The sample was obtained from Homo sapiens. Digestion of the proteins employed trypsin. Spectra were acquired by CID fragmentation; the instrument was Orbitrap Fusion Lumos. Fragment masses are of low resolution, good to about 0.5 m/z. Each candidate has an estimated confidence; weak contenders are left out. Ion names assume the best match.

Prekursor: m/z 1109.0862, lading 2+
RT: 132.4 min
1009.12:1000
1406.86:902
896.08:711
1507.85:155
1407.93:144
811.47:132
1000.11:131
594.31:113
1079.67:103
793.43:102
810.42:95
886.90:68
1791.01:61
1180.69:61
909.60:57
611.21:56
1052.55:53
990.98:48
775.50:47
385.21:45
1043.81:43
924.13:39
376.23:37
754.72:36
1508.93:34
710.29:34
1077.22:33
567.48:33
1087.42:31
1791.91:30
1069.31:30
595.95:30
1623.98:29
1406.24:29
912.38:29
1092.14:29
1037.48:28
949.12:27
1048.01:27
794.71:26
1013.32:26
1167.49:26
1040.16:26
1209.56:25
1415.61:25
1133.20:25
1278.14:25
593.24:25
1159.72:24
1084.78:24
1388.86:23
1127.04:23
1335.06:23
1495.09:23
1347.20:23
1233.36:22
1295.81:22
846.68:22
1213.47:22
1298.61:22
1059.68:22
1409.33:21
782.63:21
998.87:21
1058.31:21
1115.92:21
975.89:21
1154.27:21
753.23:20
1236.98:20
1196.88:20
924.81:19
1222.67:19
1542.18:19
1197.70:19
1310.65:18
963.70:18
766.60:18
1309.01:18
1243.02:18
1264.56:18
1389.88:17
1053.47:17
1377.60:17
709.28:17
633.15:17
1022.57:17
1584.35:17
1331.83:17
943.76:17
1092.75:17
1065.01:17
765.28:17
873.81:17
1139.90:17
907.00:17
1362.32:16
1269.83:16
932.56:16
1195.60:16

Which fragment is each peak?
y1 +K(+229.16) = 376.23, y3 +AF = 594.31, y5 +TD = 810.42, y6 +V = 909.60, y8 +GL = 1079.67, y9 +T = 1180.69, y11 +PE = 1406.86, y12 +T = 1507.85, y14 +PW = 1791.01, y14^2 = 896.08, y16^2 +PE = 1009.12, y17^2 +S = 1052.55, b6 = 710.29, b7 +T = 811.47, b9 +PE = 1037.48, b11 +TG = 1195.60, b15 = 1623.98, y11-H2O = 1388.86, y16-H2O^2 = 1000.11, b7-H2O = 793.43, y11 isotope = 1407.93, y14 isotope = 1791.91

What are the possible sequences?
LSPEPWTPETGLVTDAFK(+229.16) [firm, 99%]

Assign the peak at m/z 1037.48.
m/z 1037.48 is b9: the first 9 residues (LSPEPWTPE), charge 1+.

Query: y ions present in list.
y1, y3, y5, y6, y8, y9, y11, y12, y14, y16 and y17.